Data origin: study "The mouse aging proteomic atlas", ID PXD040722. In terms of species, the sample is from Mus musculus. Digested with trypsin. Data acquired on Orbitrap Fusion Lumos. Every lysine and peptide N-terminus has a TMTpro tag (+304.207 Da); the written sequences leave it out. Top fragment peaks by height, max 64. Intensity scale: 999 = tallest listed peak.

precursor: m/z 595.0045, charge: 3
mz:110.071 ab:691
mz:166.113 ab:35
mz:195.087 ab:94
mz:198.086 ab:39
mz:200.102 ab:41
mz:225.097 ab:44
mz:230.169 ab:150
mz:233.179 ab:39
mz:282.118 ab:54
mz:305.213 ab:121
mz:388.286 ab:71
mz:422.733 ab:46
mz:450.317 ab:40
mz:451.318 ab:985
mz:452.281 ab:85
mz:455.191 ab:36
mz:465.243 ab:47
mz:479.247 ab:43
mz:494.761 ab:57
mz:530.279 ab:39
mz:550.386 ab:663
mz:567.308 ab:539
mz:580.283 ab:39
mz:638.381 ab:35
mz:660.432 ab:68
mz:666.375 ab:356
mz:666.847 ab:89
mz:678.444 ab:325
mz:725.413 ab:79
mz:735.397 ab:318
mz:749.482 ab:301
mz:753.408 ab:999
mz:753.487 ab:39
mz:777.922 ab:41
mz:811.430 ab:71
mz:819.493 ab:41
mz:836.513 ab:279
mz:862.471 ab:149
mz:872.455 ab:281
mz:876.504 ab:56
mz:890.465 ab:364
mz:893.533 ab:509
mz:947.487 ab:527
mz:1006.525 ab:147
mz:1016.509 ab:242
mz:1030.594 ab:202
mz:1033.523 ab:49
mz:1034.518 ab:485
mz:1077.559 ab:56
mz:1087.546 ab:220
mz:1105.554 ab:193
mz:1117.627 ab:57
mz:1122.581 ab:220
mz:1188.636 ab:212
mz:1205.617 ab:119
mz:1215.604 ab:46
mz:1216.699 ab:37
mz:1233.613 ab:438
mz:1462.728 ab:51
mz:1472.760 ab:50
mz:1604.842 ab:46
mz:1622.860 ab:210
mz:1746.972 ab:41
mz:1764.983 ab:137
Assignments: 110.071 immonium H, 195.087 internal-HG, 200.102 internal-AQ, 225.097 internal-SH, 282.118 internal-SHG, 305.213 tag ion, 451.318 y1, 452.281 b1, 465.243 b6-H2O++, 550.386 y2, 567.308 b2, 638.381 a3, 660.432 y3-H2O, 666.375 b3, 666.847 b10++, 678.444 y3, 725.413 a4, 735.397 b4-H2O, 749.482 y4, 753.408 b4, 819.493 y5-NH3, 836.513 y5, 862.471 a5, 872.455 b5-H2O, 876.504 y6-NH3, 890.465 b5, 893.533 y6, 947.487 b6, 1006.525 a7, 1016.509 b7-H2O, 1030.594 y7, 1034.518 b7, 1077.559 a8, 1087.546 b8-H2O, 1105.554 b8, 1117.627 y8, 1205.617 a9, 1215.604 b9-H2O, 1216.699 y9, 1233.613 b9
Candidates:
- FDVSHGSAQVK (confidence 99%)
Molecular formula: C67[13C]14H129N17[15N]4O23
Theoretical neutral mass: 1781.9921 Da
Precursor mass error: -0.3 ppm
Explained intensity: 85%
Measured neutral mass: 1781.992 Da
Stretches of unproven order: none